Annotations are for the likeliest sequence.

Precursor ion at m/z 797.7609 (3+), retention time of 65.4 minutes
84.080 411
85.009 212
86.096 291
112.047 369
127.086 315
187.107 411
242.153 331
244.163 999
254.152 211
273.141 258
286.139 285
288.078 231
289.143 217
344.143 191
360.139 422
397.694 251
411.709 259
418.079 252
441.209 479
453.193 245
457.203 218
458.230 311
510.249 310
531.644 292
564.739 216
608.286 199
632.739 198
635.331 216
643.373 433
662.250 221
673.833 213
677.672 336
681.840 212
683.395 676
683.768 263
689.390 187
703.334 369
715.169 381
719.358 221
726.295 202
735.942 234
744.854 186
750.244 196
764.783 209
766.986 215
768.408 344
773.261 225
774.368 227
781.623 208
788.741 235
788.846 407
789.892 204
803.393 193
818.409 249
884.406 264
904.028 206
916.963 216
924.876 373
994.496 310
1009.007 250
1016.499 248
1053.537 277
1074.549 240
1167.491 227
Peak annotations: -
Suggested sequence: not identified

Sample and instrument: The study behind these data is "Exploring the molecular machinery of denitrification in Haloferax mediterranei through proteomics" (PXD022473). Organism: Haloferax mediterranei ATCC 33500. Conditions of this sample: strain: R-4 (ATCC 33500); material: membrane fraction (detergent micelles); genotype: wild type; treatment: anaerobic with 50 mM nitrate (denitrifying); time: 6 days anaerobic incubation; medium: 20% salt water with 0.5% yeast extract; extract: Triton X-100 solubilised membrane proteins; method: reversed-phase peptide LC, positive ESI QTOF, Auto MS/MS. Protein digestion was performed with trypsin. The method of fragmentation was CID.